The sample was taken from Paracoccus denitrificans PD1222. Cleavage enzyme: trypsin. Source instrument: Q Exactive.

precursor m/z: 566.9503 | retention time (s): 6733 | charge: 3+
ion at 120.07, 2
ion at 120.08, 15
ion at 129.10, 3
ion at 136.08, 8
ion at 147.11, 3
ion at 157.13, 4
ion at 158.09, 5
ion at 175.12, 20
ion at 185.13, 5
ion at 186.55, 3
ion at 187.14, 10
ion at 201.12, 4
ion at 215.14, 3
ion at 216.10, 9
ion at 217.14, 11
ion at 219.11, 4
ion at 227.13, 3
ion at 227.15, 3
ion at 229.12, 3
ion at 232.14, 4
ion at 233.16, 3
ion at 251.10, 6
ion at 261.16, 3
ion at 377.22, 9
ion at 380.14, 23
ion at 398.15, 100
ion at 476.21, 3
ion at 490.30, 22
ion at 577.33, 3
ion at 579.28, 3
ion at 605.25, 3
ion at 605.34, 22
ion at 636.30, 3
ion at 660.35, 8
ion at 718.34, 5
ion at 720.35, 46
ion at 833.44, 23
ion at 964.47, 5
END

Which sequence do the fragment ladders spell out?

Converting the precursor at m/z 566.9503 (3+) to neutral mass gives 1697.829 Da.

Starting from water plus a proton (19.018), the y series reads from the C-terminus:
y1 175.12: +156.10 = R
y3 377.22: +202.10 = perhaps T + T
y4 490.30: +113.08 = L/I
y6 720.35: +230.05 = perhaps D + D
y7 833.44: +113.09 = L/I
y8 964.47: +131.03 = M
From the last y ion to the intact peptide (MH+): 734.37 = a gap, not read here

b series, N-terminal residue first, counted from a proton (1.007):
b2 216.10: +215.09 = a gap that could be N + T, or Q + S
b 579.28: +363.18 = a gap, not read here
b 636.30: +57.02 = G

Joining the ladders at b 636.30 and y 964.47: 99.07 = V

These steps get as far as (215.09 Da)(363.18 Da)GVML(230.05 Da)L(202.10 Da)R, leaving the gaps open. Leu and Ile weigh the same, so both are written L.

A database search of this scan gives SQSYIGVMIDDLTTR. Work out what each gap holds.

The gap of 215.09 is SQ, calculated 215.091.
The gap of 363.18 is SYI, calculated 363.179.
The gap of 230.05 is DD, calculated 230.054.
The gap of 202.10 is TT, calculated 202.095.
Whole peptide: calculated 1697.829 Da, measured 1697.829.

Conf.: secure
Assignments: {"720.35": "y6", "833.44": "y7", "490.30": "y4", "175.12": "y1", "187.14": "int(LT-CO)", "216.10": "b2", "377.22": "y3", "136.08": "imm. Y", "251.10": "int(SY)", "964.47": "y8", "718.34": "b7-NH3", "158.09": "y1-NH3", "201.12": "int(ID-CO)", "579.28": "b5", "229.12": "int(ID)", "215.14": "int(LT)", "636.30": "b6"}